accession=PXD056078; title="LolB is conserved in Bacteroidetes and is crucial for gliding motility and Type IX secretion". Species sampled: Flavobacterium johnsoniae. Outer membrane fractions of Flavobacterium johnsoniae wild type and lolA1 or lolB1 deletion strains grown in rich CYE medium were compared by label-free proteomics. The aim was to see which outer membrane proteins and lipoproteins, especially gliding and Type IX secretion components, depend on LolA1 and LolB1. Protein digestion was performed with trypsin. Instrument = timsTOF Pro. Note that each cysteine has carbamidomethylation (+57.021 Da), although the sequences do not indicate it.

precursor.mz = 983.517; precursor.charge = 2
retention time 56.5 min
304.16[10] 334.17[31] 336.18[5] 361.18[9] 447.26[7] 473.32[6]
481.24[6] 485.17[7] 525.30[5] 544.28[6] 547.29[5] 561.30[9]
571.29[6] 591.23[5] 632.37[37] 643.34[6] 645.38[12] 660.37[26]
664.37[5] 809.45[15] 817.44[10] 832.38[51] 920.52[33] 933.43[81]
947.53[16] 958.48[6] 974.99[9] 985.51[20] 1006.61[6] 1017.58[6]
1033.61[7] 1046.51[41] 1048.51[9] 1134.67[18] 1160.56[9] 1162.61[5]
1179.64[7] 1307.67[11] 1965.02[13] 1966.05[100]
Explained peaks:
m/z 304.16: y(2)+ +ER
m/z 832.38: y(7)+
m/z 933.43: y(8)+ +T
m/z 1046.51: y(9)+ +I
m/z 334.17: b(3)+ +YGL
m/z 447.26: b(4)+ +I
m/z 561.30: b(5)+ +N
m/z 660.37: b(6)+ +V
m/z 920.52: b(8)+ +FL
m/z 1033.61: b(9)+ +I
m/z 1134.67: b(10)+ +T
m/z 571.29: y(10)-H2O++
m/z 544.28: b(5)-NH3+
m/z 643.34: b(6)-NH3+
m/z 632.37: a(6)+
m/z 974.99: precursor-NH3++
m/z 473.32: internal VFLI
Match: YGLINVFLITPQTSDER
Match confidence: 0.99
PTMs: none
Chemical formula: C89H140N22O28
Theoretical neutral mass: 1965.0207 Da
Intensity explained: 57%
Cleavages seen: 8 of 16
From protein: Tryptophan synthase alpha chain (trpA, A5FA76)
Residues: 142-158
Protein's organism: Flavobacterium johnsoniae
Precursor neutral mass: 1965.019 Da
Residues whose order the peaks leave open: Y1-L3, F7-L8, P11-D15, E16-R17